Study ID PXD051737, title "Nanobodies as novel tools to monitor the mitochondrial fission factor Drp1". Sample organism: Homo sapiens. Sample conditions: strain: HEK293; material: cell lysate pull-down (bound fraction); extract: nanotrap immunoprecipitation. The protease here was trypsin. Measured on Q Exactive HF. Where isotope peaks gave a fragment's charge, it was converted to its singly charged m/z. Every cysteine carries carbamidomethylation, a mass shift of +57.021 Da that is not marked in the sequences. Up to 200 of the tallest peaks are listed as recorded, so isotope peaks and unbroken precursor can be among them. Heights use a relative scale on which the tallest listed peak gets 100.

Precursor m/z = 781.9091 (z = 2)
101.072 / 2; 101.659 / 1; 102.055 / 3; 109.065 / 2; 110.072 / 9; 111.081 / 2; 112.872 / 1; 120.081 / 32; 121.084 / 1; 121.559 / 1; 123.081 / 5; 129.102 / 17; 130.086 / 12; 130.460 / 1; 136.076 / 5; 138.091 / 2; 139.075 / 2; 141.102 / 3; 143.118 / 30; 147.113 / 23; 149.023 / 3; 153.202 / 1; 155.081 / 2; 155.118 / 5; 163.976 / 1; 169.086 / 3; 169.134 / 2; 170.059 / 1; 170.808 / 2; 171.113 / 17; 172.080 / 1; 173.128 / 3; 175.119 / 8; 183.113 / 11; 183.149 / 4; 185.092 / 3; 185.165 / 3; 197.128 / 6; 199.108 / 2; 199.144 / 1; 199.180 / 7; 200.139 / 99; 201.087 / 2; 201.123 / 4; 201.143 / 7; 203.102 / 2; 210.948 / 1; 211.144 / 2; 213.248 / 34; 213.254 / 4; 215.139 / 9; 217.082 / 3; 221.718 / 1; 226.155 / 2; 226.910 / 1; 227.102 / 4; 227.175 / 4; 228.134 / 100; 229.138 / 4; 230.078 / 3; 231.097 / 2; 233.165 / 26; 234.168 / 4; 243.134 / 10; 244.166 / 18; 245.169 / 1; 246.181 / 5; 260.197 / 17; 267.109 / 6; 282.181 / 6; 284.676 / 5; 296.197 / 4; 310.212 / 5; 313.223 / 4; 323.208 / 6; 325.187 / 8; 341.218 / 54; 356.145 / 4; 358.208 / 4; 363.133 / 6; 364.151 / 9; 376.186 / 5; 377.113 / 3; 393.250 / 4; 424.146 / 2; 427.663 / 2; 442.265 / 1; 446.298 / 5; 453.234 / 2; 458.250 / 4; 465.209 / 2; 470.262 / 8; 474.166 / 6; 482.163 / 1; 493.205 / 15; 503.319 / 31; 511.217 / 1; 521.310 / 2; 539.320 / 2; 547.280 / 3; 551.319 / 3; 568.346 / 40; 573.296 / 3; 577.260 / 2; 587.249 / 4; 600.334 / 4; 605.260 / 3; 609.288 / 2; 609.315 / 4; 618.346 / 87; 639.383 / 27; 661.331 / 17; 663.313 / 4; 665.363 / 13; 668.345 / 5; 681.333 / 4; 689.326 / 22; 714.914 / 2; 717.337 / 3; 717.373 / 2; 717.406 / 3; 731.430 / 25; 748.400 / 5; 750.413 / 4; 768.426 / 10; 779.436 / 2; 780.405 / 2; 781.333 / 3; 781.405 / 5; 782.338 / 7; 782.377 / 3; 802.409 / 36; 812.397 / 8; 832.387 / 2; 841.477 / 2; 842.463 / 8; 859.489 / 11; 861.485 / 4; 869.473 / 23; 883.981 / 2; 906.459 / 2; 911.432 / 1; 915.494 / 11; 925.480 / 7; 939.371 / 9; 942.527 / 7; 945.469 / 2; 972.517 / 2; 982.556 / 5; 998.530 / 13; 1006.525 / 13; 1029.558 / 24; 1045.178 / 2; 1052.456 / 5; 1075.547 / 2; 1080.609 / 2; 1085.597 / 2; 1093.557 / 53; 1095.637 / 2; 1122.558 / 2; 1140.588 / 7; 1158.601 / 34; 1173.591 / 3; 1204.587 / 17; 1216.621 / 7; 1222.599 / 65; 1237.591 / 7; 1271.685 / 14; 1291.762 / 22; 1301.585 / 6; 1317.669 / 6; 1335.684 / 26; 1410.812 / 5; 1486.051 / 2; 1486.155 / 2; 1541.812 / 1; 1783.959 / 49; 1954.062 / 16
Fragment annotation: {"147.11": "y1", "260.20": "y2", "446.30": "y4", "503.32": "y5", "618.35": "y6", "731.43": "y7", "859.49": "y8", "1006.53": "y9", "1093.56": "y10", "547.28": "y10++", "1222.60": "y11", "1335.68": "y12", "668.35": "y12++", "228.13": "b2", "341.22": "b3", "470.26": "b4", "832.39": "b7", "945.47": "b8", "129.10": "y1-H2O", "130.09": "y1-NH3", "600.33": "y6-H2O", "841.48": "y8-H2O", "842.46": "y8-NH3", "942.53": "y9-CH4SO", "1029.56": "y10-CH4SO", "1075.55": "y10-H2O", "1158.60": "y11-CH4SO", "1204.59": "y11-H2O", "1271.69": "y12-CH4SO", "1317.67": "y12-H2O", "323.21": "b3-H2O", "453.23": "b4-NH3", "200.14": "a2", "313.22": "a3", "442.27": "a4", "199.18": "internal LI-CO", "215.14": "internal IE-CO", "217.08": "internal ES", "227.18": "internal LI", "243.13": "internal IE", "363.13": "internal SM(ox)Q", "101.07": "imm(Q)", "102.06": "imm(E)", "201.14": "a2 M+1", "229.14": "b2 M+1"}
Best match: NLIESM(ox)QIN(deam)GSVLK, 0.99
Modified residues: oxidation on M6 and deamidation on N9; Formula: C66H115N17O24S; Mass error: +1.0 ppm; Intensity explained: 50%; Order not shown by the fragments: N1-L2, S11-V12